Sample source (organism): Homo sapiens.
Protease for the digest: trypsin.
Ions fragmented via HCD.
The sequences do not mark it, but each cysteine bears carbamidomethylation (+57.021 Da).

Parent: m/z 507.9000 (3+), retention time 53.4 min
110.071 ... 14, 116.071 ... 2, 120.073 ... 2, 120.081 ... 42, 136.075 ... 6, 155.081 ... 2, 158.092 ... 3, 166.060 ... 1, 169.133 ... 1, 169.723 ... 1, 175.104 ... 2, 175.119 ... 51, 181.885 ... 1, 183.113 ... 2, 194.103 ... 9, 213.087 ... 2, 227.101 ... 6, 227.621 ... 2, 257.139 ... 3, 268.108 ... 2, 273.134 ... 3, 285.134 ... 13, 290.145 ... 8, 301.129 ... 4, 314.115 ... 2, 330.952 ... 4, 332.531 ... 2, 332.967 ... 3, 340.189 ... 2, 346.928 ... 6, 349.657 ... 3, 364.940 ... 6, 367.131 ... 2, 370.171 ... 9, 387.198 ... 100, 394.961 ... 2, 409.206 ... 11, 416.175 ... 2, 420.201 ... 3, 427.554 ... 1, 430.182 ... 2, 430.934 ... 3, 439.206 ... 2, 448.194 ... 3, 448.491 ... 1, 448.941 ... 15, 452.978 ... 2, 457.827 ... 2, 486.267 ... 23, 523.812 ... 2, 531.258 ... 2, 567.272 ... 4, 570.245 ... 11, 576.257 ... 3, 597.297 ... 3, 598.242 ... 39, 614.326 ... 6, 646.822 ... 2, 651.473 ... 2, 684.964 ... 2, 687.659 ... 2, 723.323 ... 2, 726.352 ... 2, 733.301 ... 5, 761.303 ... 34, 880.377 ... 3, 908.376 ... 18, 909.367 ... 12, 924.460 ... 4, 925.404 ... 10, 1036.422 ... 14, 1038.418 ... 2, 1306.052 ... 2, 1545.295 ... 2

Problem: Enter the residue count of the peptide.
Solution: Number of residues: 12.

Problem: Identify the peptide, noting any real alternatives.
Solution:
- (pyro)-QAMFHYFQVPDR (probable)

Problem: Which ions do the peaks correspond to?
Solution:
  110.071 imm(H)
  120.081 imm(F)
  136.075 imm(Y)
  155.081 a2
  158.092 y1-NH3
  175.119 y1
  194.103 y3(2+)
  213.087 int. PD
  257.139 int. FH-CO
  273.134 int. HY-CO
  285.134 int. FH
  290.145 y2
  301.129 int. HY
  314.115 b3
  370.171 y3-NH3
  387.198 y3
  416.175 int. MFH
  448.194 int. FHY
  486.267 y4
  531.258 y8(2+)
  570.245 a5
  576.257 int. HYFQ
  597.297 y5-NH3
  598.242 b5
  614.326 y5
  761.303 b6
  880.377 a7
  908.376 b7
  924.460 y7
  1036.422 b8

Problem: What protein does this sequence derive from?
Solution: N-acetyl-D-glucosamine kinase (NAGK, Q9UJ70), residues 186 to 197.

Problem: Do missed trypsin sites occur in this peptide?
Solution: Missed sites: 0.

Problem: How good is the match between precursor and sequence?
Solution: theoretical_mz=507.9030; error=-5.8 ppm.